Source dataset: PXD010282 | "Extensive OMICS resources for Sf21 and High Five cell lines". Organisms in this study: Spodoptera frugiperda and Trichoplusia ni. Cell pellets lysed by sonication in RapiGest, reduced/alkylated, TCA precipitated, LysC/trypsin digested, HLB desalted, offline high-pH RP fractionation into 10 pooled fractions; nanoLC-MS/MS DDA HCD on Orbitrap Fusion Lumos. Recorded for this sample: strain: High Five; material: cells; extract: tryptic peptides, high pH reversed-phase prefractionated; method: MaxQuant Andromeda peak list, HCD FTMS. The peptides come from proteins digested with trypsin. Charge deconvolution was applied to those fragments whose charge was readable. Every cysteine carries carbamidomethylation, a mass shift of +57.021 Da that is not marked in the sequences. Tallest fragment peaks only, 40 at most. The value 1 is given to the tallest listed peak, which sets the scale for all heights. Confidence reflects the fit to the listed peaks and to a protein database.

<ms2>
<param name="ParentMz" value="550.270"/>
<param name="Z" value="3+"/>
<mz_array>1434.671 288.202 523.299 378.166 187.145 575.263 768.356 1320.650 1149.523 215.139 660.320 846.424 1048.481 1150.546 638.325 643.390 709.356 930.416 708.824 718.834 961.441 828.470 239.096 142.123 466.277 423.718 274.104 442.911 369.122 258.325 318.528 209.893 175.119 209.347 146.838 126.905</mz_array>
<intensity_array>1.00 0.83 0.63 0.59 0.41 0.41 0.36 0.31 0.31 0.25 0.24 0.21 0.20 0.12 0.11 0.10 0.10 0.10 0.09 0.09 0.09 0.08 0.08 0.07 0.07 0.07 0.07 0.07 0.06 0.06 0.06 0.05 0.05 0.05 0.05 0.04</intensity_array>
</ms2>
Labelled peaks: [(175.119, "y1"), (466.277, "y4"), (523.299, "y5"), (638.325, "y6"), (709.356, "y7"), (846.424, "y8"), (423.718, "y8++"), (961.441, "y9"), (1048.481, "y10"), (1149.523, "y11"), (575.263, "y11++"), (660.320, "y13++"), (1434.671, "y14"), (768.356, "y15++"), (215.139, "b2"), (708.824, "y14-H2O++"), (187.145, "a2"), (274.104, "int(TDG)")]
Peptide call: ITDGITSDHADGPPPR (99%)
Mods: none
Chemical formula: C69H109N21O26
Calculated mass: 1647.7853 Da
Bonds covered: 12 of 15
Measured neutral mass: 1647.788 Da
Stretches of unproven order: G4-I5